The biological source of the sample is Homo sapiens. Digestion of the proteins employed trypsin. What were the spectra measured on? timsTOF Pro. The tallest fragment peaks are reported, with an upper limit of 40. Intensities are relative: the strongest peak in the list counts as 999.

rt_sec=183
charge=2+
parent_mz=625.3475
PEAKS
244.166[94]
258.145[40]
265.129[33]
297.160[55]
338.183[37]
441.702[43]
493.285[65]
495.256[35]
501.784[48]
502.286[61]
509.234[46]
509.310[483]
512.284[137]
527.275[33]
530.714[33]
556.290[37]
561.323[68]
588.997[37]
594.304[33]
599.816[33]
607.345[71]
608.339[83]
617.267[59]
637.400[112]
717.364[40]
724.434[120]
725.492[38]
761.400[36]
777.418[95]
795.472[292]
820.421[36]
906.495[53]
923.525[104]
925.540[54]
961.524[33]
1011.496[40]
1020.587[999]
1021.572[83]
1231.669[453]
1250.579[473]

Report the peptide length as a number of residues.
Its length is 12 residues.

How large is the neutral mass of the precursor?
1248.680 Da, found by subtracting 1.00728 from the m/z and multiplying the difference by 2.

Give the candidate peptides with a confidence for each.
QTPQASKPPAPK
Confidence: confident

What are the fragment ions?
244.166 y2, 495.256 b10-NH3++, 501.784 y10-H2O++, 502.286 y10-NH3++, 509.234 b5-NH3, 509.310 y5, 512.284 internal PQASK, 561.323 y11++, 637.400 y6, 724.434 y7, 795.472 y8, 820.421 b8-H2O, 906.495 y9-NH3, 923.525 y9, 1020.587 y10